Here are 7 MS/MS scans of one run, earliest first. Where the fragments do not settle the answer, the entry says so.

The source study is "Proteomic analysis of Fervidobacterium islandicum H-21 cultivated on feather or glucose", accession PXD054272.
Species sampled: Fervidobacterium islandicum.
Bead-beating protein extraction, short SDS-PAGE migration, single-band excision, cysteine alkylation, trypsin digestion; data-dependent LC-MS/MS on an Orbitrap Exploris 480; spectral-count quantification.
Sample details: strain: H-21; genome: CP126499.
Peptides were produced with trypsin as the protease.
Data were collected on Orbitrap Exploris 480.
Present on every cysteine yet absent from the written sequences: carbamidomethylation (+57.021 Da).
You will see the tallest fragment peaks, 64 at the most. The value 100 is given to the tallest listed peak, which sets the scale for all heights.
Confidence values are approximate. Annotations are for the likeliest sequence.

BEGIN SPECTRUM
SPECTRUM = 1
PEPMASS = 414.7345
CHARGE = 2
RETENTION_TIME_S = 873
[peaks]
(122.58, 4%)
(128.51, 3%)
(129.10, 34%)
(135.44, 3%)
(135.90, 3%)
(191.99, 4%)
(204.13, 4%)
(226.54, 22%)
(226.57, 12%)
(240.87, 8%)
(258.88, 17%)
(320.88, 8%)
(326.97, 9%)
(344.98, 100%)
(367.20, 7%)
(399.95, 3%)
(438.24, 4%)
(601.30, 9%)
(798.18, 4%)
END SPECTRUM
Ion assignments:
y2 204.13
y3 367.20
y4 438.24
y5 601.30
y1-H2O 129.10
Match: VKYAYGK - 0.90
Formula: C40H61N9O10 | Explained intensity: 23% | Order taken from the database: V1-K2, G6-K7

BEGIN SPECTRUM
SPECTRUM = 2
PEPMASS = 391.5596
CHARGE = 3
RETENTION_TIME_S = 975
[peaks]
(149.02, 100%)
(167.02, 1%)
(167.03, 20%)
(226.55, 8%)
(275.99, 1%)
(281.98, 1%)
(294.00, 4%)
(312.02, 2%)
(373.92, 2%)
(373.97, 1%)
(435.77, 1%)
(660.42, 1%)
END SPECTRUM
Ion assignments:
y8^2+ 435.77
Match: STNPLVTQGKK - 0.50 or another sequence or form - 0.50

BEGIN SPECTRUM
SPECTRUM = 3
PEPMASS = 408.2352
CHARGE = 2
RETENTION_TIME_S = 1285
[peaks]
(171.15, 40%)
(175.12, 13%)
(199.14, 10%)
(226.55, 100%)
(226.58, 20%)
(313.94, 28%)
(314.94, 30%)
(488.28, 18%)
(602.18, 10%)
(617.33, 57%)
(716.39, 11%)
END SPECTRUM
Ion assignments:
y1 175.12
y4 488.28
y5 617.33
y6 716.39
b2 199.14
a2 171.15
Match: VVEAIER - 0.99
Formula: C35H62N10O12 | Explained intensity: 44% | Order taken from the database: A4-E6

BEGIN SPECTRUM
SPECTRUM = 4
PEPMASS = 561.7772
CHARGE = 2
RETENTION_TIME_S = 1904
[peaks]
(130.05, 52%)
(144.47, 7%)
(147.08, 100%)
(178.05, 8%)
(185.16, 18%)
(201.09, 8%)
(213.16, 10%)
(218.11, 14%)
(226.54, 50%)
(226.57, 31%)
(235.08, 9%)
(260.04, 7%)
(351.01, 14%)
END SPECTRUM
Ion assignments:
y1 147.08
y2 218.11
b2 213.16
y1-NH3 130.05
y2-NH3 201.09
a2 185.16
internal SM[Oxidation] 235.08
Match: IVSM[Oxidation]SLGGSGAQ - 0.70 or another sequence or form - 0.30

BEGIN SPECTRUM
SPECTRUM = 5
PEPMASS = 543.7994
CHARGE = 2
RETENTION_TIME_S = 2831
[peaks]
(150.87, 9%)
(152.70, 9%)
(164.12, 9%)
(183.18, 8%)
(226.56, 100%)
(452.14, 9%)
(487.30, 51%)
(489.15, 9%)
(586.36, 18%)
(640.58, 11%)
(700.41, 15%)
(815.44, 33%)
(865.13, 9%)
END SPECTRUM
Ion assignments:
y5 487.30
y6 586.36
y7 700.41
y8 815.44
Match: GTLDNVAAGIR - 0.90
Formula: C45H79N15O16 | Explained intensity: 41% | Order taken from the database: G1-L3, A7-R11

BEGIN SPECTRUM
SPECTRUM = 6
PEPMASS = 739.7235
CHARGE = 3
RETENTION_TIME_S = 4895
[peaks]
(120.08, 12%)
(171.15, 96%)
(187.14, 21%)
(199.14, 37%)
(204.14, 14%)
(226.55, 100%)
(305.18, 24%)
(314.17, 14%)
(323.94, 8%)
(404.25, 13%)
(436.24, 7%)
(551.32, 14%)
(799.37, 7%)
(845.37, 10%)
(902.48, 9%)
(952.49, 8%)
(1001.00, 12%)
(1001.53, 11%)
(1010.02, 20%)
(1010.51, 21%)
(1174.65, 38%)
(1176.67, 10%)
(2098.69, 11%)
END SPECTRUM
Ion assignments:
y2 204.14
y3 305.18
y4 404.25
y5 551.32
y11 1174.65
y18^2+ 952.49
y19^2+ 1010.02
b2 199.14
b3 314.17
y19-H2O^2+ 1001.00
a2 171.15
immonium F 120.08
Match: VVDTGVSFTHPDLQGIFVTGK - 0.90
Formula: C101H157N25O31 | Explained intensity: 59% | Order taken from the database: T4-H10, P11-I16, G20-K21

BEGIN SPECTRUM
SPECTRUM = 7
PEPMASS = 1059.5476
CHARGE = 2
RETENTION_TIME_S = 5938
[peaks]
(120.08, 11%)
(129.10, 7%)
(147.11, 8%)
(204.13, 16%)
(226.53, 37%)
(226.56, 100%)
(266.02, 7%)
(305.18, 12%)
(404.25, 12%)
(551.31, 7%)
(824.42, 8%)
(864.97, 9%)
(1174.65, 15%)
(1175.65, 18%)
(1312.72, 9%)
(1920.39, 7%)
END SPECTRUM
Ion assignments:
y1 147.11
y2 204.13
y3 305.18
y4 404.25
y5 551.31
y11 1174.65
y1-H2O 129.10
immonium F 120.08
y11 13C 1175.65
Match: VDTGVSFTHPDLQGIFVTGK - 0.90
Formula: C96H148N24O30 | Explained intensity: 37% | Order taken from the database: V1-H9, P10-I15